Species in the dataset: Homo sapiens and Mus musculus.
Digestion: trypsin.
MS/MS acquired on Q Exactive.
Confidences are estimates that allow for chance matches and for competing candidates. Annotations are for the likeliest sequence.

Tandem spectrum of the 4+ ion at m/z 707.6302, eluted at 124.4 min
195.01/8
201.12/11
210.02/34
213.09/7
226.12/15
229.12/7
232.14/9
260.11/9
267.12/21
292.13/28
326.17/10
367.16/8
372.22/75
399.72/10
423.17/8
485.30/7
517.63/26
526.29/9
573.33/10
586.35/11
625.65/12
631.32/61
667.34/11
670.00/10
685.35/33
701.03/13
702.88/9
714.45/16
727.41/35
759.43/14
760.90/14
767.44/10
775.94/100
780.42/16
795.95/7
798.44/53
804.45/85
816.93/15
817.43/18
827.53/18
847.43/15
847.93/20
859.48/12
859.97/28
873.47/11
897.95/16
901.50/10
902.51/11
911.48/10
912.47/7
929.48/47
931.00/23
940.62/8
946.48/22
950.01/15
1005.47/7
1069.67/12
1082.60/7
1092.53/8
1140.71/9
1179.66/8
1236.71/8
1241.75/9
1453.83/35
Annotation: 372.22: y3 +PQK; 485.30: y4 +L; 586.35: y5 +T; 714.45: y6 +K; 827.53: y7 +I; 940.62: y8 +I; 1069.67: y9 +E; 1241.75: y11 +TA; 1453.83: y13 +PD; 727.41: y13^2+; 775.94: y14^2+ +P; 517.63: y14^3+; 804.45: y15^2+ +G; 950.01: y17^2+ +YQ; 685.35: b7; 798.44: b8 +L; 399.72: b8^2+; 929.48: b9 +M; 1092.53: b10 +Y; 767.44: y14-17^2+; 859.48: y16-18^2+; 859.97: y16-17^2+; 667.34: b7-18; 780.42: b8-18; 911.48: b9-18; 201.12: internal-DL-28; 213.09: internal-PD; 226.12: internal-PQ; 229.12: internal-DL; 292.13: internal-YQ; 326.17: internal-PDL; 367.16: internal-GPPD; 423.17: internal-MYQ
Ranking:
* GSKSPDLLMYQGPPDTAEIIKTLPQK [high, 99%]
PTMs: none
Theoretical neutral mass: 2826.4837 Da
Precursor error: +2.8 ppm
Intensity explained: 64%
From protein: Alpha-ketoglutarate dehydrogenase component 4 (KGD4, P82909)
Location: 58-83
Measured neutral mass: 2826.492 Da